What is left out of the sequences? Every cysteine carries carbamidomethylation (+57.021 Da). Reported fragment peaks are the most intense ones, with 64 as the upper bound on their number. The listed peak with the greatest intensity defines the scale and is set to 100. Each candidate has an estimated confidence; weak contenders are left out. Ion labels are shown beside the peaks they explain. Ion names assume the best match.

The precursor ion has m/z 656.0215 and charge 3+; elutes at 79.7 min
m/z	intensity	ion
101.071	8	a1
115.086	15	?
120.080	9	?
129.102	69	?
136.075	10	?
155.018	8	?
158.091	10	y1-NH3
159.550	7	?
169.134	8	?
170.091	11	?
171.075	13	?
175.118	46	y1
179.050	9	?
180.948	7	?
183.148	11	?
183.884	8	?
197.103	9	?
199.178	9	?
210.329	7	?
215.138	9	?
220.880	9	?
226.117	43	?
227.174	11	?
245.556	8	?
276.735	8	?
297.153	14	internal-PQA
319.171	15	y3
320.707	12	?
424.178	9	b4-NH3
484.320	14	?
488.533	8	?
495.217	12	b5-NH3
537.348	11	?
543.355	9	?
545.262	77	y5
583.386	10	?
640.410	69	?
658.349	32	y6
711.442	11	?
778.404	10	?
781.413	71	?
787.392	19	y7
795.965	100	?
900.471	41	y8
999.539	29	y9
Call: QSPQAIVDKVLELPEGSR
Confidence: 90%
Precursor error: -5.3 ppm
Matched intensity: 33%
Cleavages seen: 7 of 17
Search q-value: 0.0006
Protein: UvrABC system protein A (uvrA, Q9Z507)
Organism: Streptomyces coelicolor
Measured neutral mass: 1965.043 Da
Residues the ladder does not order: Q1-K9, P14-E15, G16-S17

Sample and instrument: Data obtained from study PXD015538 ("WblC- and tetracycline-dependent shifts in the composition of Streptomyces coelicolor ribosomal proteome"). Taxonomy: Streptomyces coelicolor A3(2). The sample: strain: A3(2); material: 70S ribosome fraction; genotype: wild type; treatment: untreated. Proteins were subjected to digestion with trypsin. Instrument used: Q Exactive. Fragmentation used: HCD.